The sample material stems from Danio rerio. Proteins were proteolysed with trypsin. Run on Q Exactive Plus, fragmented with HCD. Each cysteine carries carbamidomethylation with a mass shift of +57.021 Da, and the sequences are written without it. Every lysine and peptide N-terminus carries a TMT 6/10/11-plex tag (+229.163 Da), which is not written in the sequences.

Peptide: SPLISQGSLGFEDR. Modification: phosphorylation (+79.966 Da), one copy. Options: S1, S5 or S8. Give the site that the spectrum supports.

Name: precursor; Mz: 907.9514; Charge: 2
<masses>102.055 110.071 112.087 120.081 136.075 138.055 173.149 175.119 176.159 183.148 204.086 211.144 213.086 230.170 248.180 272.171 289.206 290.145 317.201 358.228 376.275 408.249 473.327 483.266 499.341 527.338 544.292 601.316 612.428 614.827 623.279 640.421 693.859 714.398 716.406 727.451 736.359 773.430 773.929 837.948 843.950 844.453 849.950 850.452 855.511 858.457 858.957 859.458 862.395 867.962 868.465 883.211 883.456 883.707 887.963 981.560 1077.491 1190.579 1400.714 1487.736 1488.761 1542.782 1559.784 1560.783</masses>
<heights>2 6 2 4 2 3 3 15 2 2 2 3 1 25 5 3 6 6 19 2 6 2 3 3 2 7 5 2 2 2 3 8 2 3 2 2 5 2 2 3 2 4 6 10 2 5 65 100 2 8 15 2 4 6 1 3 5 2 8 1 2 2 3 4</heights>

Checked against b5 at 727.451 and b6 at 855.511: S8 fits, no fit for S5. S8, not S1, is consistent with b1 at 317.201, b3 at 527.338 and b4 at 640.421. Assigned site S8: SPLISQGS[Phospho]LGFEDR.

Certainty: very high
Fragment ions:
* 859.458 = prec-H3PO4²⁺ M+1
* 858.957 = prec-H3PO4²⁺
* 230.170 = cleaved tag
* 317.201 = b1
* 175.119 = y1
* 1400.714 = y13-H3PO4
* 640.421 = b4
* 527.338 = b3
* 290.145 = y2
* 289.206 = a1
* 1077.491 = y10-H3PO4
* 736.359 = y6
* 120.081 = F immonium
* 623.279 = y5
* 981.560 = b8-H3PO4
* 102.055 = E immonium
* 727.451 = b5
* 1542.782 = b13-H3PO4
* 1190.579 = y11-H3PO4
* 112.087 = R-NH3 immonium
* 862.395 = y8-H3PO4
* 855.511 = b6
* 499.341 = a3
* 612.428 = a4